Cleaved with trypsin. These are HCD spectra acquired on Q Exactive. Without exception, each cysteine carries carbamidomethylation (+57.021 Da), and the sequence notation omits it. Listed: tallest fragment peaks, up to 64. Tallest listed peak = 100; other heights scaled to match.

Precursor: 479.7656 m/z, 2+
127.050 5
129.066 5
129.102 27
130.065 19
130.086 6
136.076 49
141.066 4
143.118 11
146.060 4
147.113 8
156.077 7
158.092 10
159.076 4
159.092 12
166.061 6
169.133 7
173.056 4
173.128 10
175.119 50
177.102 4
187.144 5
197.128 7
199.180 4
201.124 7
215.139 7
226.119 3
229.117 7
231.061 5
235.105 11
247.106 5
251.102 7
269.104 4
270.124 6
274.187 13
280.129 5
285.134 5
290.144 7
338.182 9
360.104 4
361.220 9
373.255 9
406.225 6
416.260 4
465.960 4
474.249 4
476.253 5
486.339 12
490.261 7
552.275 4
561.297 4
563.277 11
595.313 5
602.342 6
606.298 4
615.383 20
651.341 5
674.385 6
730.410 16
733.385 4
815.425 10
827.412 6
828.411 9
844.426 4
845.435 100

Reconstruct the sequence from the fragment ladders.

The uncharged mass of the precursor at m/z 479.7656 (2+) is 957.517 Da.

For the y series, read from the C-terminus and start from water plus a proton (19.018):
y1 175.119: +156.101 = R
y2 274.187: +99.068 = V
y3 373.255: +99.068 = V
y4 486.339: +113.084 = L/I
y5 615.383: +129.044 = E
y6 730.410: +115.027 = a mass that would fit D
y7 845.435: +115.025 = D
Intact peptide (MH+) less the final y ion: 113.09 = L/I

These steps get as far as LD<gap 115.027>ELVVR, leaving the gaps open. I and L are not distinguished.

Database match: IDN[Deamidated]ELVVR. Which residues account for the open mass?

- N[Deamidated]: calculated 115.027, observed 115.027
Its calculated mass is 957.513 Da, and the precursor gives 957.517.

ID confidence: 99%
Peak annotations: y1-NH3 at 158.092, y1 at 175.119, a2 at 201.124, b2 at 229.117, internal-DN[Deamidated] at 231.061, y2 at 274.187, internal-DN[Deamidated]E at 360.104, y3 at 373.255, y4 at 486.339, y5 at 615.383, y6 at 730.410, y7-NH3 at 828.411, y7 at 845.435